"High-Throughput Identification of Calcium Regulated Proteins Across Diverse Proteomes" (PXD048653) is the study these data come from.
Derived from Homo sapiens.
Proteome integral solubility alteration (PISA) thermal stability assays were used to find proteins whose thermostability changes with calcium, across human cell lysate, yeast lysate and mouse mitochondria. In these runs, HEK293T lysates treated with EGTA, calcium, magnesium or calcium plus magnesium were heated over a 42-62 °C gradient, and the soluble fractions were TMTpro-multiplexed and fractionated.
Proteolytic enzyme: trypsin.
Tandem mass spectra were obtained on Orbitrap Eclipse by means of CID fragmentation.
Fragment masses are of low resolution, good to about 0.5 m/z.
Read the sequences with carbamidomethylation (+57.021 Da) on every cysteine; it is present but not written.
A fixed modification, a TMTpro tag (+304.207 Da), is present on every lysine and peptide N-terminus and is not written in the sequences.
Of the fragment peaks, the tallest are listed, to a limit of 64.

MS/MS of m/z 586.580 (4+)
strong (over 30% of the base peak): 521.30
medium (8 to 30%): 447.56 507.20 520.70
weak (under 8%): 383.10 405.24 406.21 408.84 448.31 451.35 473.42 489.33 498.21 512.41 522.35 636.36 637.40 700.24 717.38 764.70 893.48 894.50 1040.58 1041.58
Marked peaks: y1 (451.35); b2 (447.56); b5 (717.38); b8++ or b12+++ (521.30)
What it could be:
  AAGVNVEPFW[Dioxidation]PGLFAK - 35%
Precursor neutral mass: 2342.291 Da